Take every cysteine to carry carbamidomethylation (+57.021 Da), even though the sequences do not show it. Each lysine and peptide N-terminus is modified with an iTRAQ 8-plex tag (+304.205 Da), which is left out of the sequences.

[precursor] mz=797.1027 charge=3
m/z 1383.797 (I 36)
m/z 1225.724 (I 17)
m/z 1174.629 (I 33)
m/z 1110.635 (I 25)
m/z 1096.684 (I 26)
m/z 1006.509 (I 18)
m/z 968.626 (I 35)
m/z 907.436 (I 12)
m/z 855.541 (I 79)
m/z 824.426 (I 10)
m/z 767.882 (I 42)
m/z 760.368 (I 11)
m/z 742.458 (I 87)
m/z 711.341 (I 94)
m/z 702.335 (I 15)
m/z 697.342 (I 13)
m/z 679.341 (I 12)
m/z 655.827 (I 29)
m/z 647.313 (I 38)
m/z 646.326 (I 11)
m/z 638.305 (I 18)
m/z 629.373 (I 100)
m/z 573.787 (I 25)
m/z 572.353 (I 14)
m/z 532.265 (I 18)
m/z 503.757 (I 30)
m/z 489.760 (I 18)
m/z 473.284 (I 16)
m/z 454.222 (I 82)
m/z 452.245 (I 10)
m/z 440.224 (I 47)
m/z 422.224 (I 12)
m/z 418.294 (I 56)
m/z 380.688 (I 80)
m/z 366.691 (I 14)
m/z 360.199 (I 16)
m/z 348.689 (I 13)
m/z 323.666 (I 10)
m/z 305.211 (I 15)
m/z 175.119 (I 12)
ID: M(ox)GHNFVGTEQLLLGVIGQR
Assignment confidence: 0.99
PTMs: oxidation on M1
Formula: C98[13C]7H173N30[15N]O30S
Calculated mass: 2388.2891 Da
Precursor error: -1.2 ppm
Explained intensity: 78%
Bonds covered: 16 of 18
Source protein: ATP-dependent clp protease ATP-binding subunit (clpC, A0A6B9XNB8)
Location: 23-41
Organism: Phaeodactylum tricornutum
Observed mass: 2388.286 Da
Fragment assignments: y6 629.373, b10(2+) 711.341, y7 742.458, b5(2+) 454.222, b4(2+) 380.688, y8 855.541, b11(2+) 767.882, b9(2+) 647.313, y13 1383.797, y9 968.626, b6(2+) 503.757, y10 1096.684, b8-18(2+) 573.787, b6 1006.509, b9-18(2+) 638.305, b7(2+) 532.265, y11 1225.724, y4 473.284, y3 360.199, whole tag 305.211, b10-18(2+) 702.335, y5 572.353, y1 175.119, b5 907.436, b3 646.326, b4 760.368, b12(2+) 824.426, b1 452.245, b3(2+) 323.666

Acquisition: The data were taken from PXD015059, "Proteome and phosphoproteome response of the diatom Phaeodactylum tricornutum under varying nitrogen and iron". Taxon: Phaeodactylum tricornutum. Experimental condition: material: cells. The enzyme used for digestion was trypsin. Note that the instrument was LTQ Orbitrap Velos.